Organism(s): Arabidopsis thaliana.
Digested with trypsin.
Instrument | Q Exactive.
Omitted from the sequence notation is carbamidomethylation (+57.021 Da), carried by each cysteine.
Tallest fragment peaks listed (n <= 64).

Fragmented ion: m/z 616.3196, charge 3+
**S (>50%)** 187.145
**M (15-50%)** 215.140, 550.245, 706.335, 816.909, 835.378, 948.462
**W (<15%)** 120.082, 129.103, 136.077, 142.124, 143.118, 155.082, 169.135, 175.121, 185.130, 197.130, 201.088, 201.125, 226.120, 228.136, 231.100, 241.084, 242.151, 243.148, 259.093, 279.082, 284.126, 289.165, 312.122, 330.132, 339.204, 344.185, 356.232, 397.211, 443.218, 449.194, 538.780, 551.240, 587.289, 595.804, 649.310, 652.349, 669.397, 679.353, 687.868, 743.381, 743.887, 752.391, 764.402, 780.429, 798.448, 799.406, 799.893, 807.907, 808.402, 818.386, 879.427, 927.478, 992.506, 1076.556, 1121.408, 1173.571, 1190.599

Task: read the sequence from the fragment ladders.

The precursor at m/z 616.3196 with charge 3+ has a neutral mass of 1845.937 Da.

Start at 19.018 (water plus a proton) and follow the y series from the C-terminus:
y1 175.121: +156.103 = R
y2 289.165: +114.044 = N
y3 449.194: +160.029 = C(+57.02)
y4 550.245: +101.051 = T
y5 649.310: +99.065 = V
y6 706.335: +57.025 = G
y7 835.378: +129.043 = E
y8 948.462: +113.084 = L/I
y9 1076.556: +128.094 = K
y10 1190.599: +114.043 = N
Remainder from the last y ion to MH+: 656.35 = a stretch of undetermined residues

The b series goes from the N-terminus, and its starting value is a proton (1.007):
b2 215.140: +214.133 = tentatively L/I + T, order unknown
b3 344.185: +129.045 = E

b 344.185 plus y 1190.599 differs from the neutral mass plus two protons by 313.17 = a stretch of undetermined residues

These singly charged ions give only part of the sequence: [gap 214.133]E[gap 313.17]NKLEGVTCNR. Each L may be isoleucine.

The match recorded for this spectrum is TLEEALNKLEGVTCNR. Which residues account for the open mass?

214.133 Da is TL, whose residues add up to 214.132.
313.17 Da is EAL, whose residues add up to 313.164.
Total: 1845.925 Da calculated, 1845.937 Da from the precursor.

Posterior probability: 99%
Peak annotations:
m/z 175.12: y1+
m/z 185.13: internal AL
m/z 187.15: a2+
m/z 197.13: b2-H2O+
m/z 201.09: internal EA
m/z 201.13: internal VT
m/z 215.14: b2+
m/z 228.14: internal LN
m/z 231.10: internal EE-CO
m/z 241.08: internal EE-H2O
m/z 243.15: internal NK
m/z 259.09: internal EE
m/z 289.17: y2+
m/z 312.12: internal EEA-H2O
m/z 330.13: internal EEA
m/z 344.19: b3+
m/z 356.23: internal LNK
m/z 443.22: internal LEEA
m/z 449.19: y3+
m/z 538.78: y9++
m/z 550.25: y4+
m/z 587.29: y10-NH3++
m/z 595.80: y10++
m/z 649.31: y5+
m/z 652.35: y11++
m/z 679.35: y12-NH3++
m/z 687.87: y12++
m/z 706.34: y6+
m/z 743.38: y13-H2O++
m/z 743.89: y13-NH3++
m/z 752.39: y13++
m/z 807.91: y14-H2O++
m/z 808.40: y14-NH3++
m/z 816.91: y14++
m/z 835.38: y7+
m/z 948.46: y8+
m/z 1076.56: y9+
m/z 1173.57: y10-NH3+
m/z 1190.60: y10+